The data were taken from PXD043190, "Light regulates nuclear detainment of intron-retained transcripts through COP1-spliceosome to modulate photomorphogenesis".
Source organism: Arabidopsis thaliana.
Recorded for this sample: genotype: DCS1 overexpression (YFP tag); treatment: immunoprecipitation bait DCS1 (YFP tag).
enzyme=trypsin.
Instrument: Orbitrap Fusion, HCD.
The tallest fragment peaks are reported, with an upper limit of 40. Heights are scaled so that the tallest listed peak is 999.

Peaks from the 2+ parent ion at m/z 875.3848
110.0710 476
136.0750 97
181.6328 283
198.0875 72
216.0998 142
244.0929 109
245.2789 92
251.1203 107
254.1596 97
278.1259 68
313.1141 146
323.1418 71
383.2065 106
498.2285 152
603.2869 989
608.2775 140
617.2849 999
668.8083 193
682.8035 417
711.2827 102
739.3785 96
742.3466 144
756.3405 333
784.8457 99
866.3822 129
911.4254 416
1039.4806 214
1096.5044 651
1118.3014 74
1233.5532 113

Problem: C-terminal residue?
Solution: Y, that is, tyrosine.

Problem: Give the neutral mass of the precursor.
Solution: 1748.755 Da = 2 × (m/z − 1.00728).

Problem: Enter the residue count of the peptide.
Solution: 16 residues in total.

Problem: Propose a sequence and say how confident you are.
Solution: RPEDIGAGDQGHMFGY
Confidence in the match: secure

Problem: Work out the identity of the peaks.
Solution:
* 110.0710 = imm(H)
* 136.0750 = imm(Y)
* 216.0998 = int. DQ-CO
* 244.0929 = int. DQ
* 254.1596 = b2
* 383.2065 = b3
* 498.2285 = b4
* 608.2775 = b12-H2O++
* 617.2849 = b12++
* 682.8035 = b13++
* 711.2827 = y6
* 739.3785 = b7
* 756.3405 = b14++
* 784.8457 = b15++
* 866.3822 = parent-H2O++
* 911.4254 = b9
* 1039.4806 = b10
* 1096.5044 = b11
* 1233.5532 = b12

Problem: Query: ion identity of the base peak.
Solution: m/z 617.2849 corresponds to b12++, i.e. the first 12 residues (RPEDIGAGDQGH), charge 2+.

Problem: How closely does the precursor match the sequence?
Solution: Against the calculated m/z of 875.3861, the error is -1.5 ppm.

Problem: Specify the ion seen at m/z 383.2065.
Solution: m/z 383.2065: b3, the first 3 residues (RPE), charge 1+.